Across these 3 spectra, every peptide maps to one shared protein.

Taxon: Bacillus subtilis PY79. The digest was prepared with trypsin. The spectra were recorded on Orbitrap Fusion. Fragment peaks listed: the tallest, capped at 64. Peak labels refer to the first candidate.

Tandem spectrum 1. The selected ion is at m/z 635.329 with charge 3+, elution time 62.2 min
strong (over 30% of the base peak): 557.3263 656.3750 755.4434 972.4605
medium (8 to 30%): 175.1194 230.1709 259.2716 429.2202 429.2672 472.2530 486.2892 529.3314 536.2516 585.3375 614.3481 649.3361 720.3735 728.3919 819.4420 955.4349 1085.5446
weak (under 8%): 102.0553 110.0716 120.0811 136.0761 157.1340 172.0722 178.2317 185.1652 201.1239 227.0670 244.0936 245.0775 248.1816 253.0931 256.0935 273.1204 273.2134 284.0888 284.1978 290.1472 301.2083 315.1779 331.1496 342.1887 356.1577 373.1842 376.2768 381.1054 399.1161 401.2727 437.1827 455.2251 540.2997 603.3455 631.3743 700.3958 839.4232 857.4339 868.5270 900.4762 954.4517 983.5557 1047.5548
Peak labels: y1+ = 175.1194; y2+ = 290.1472; y3+ = 437.1827; y4+ = 536.2516; y5+ = 649.3361; y6+ = 720.3735; y7+ = 819.4420; y9+ = 1047.5548; b1+ = 301.2083; b2+ = 429.2672; b3+ = 486.2892; b4+ = 557.3263; b5+ = 614.3481; b6+ = 728.3919; b7+ = 857.4339; b8+ = 972.4605; b9+ = 1085.5446; y2-NH3+ = 273.1204; y3-CH4SO+ = 373.1842; y4-CH4SO+ = 472.2530; y5-CH4SO+ = 585.3375; y6-CH4SO+ = 656.3750; y7-CH4SO+ = 755.4434; y8-CH4SO+ = 868.5270; y9-CH4SO+ = 983.5557; b4-NH3+ = 540.2997; b7-H2O+ = 839.4232; b8-H2O+ = 954.4517; b8-NH3+ = 955.4349; a1+ = 273.2134; a2+ = 401.2727; a4+ = 529.3314; a6+ = 700.3958; int GN = 172.0722; int ED-H2O = 227.0670; int NE = 244.0936; int ED = 245.0775; int IVA = 284.1978; imm. E = 102.0553; tag ion = 230.1709
Sequences that fit:
1. (tmt)-AQGAGNEDIVAIVM(ox)DR [secure, 99%]

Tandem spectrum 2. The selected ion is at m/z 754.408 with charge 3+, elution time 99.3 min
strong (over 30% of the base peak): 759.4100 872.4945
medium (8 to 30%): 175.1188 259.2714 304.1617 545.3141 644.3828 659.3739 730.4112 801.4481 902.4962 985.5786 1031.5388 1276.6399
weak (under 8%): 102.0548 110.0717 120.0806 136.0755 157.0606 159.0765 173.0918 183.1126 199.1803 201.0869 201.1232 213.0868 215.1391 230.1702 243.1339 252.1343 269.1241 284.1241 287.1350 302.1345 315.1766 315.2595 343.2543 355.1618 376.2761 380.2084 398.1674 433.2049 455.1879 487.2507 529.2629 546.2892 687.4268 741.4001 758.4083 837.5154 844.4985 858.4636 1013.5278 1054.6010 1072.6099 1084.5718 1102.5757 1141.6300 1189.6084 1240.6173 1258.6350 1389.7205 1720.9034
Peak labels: y1+ = 175.1188; y2+ = 304.1617; y3+ = 433.2049; y4+ = 546.2892; y5+ = 659.3739; y6+ = 730.4112; y7+ = 801.4481; y8+ = 902.4962; y9+ = 1031.5388; y10+ = 1102.5757; y11+ = 1189.6084; y12+ = 1276.6399; y13+ = 1389.7205; b1+ = 343.2543; b3+ = 545.3141; b4+ = 644.3828; b5+ = 759.4100; b6+ = 872.4945; b7+ = 985.5786; b8+ = 1072.6099; y2-NH3+ = 287.1350; y4-NH3+ = 529.2629; y9-H2O+ = 1013.5278; y10-H2O+ = 1084.5718; y12-H2O+ = 1258.6350; b5-H2O+ = 741.4001; b8-H2O+ = 1054.6010; b9-H2O+ = 1141.6300; a1+ = 315.2595; a6+ = 844.4985; int SA = 159.0765; int TA = 173.0918; int LS-H2O = 183.1126; int AE = 201.0869; int LS = 201.1232; int LE-CO = 215.1391; int LE = 243.1339; int SDV-H2O = 284.1241; int SDV = 302.1345; imm. E = 102.0548; tag ion = 230.1702
Sequences that fit:
1. (tmt)-LSDVDLLSSAETAALLEER [secure, 99%]

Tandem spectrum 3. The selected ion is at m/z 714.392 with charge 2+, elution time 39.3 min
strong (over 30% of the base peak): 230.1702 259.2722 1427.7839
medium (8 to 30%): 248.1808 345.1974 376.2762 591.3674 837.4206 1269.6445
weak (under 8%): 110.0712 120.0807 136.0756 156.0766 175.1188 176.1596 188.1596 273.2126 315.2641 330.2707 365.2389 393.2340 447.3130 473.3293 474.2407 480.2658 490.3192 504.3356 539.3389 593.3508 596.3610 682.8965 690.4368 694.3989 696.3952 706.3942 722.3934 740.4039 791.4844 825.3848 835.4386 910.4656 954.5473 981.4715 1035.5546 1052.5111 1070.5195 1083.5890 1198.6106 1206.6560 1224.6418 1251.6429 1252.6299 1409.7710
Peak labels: y1+ = 376.2762; y2+ = 447.3130; y3+ = 504.3356; y4+ = 591.3674; y5+ = 706.3942; y6+ = 835.4386; y8+ = 1035.5546; b1+ = 393.2340; b2+ = 480.2658; b3+ = 593.3508; b4+ = 722.3934; b5+ = 837.4206; b7+ = 981.4715; b8+ = 1052.5111; a1+ = 365.2389; a4+ = 694.3989; parent+ = 1427.7839; imm. Y = 136.0756; tag ion = 230.1702
Sequences that fit:
1. (tmt)-YSLEDSGAK(tmt) [secure, 99%]

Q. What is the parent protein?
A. Surfactin synthase subunit 2 (srfAB, Q04747).